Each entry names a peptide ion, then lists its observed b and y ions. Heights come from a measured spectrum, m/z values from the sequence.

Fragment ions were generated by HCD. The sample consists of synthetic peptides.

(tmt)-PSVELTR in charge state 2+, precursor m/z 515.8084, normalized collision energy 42
[755.450, 220] [b5+]
[704.394, 120] [y6+]
[642.366, 950] [b4+]
[617.362, 60] [y5+]
[518.293, 70] [y4+]
[513.323, 370] [b3+]
[414.255, 270] [b2+]
[389.251, 350] [y3+]
[276.167, 100] [y2+]
[175.119, 1000] [y1+]

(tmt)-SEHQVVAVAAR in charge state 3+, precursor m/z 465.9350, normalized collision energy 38
[813.494, 90] [y8+]
[711.362, 50] [b4+]
[685.436, 370] [y7+]
[586.367, 670] [y6+]
[583.304, 610] [b3+]
[490.772, 30] [b7++]
[487.299, 500] [y5+]
[455.253, 50] [b6++]
[446.245, 660] [b2+]
[416.262, 150] [y4+]
[405.719, 140] [b5++]
[356.185, 1000] [b4++]
[317.193, 90] [y3+]
[292.156, 340] [b3++]
[246.156, 40] [y2+]
[175.119, 250] [y1+]

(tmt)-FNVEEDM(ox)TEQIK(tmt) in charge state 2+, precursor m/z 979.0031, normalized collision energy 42
[963.462, 310] [b6+]
[848.435, 130] [b5+]
[847.509, 80] [y5+]
[746.461, 290] [y4+]
[719.393, 340] [b4+]
[617.418, 170] [y3+]
[590.350, 310] [b3+]
[491.282, 920] [b2+]
[489.360, 320] [y2+]
[377.239, 640] [b1+]
[376.276, 1000] [y1+]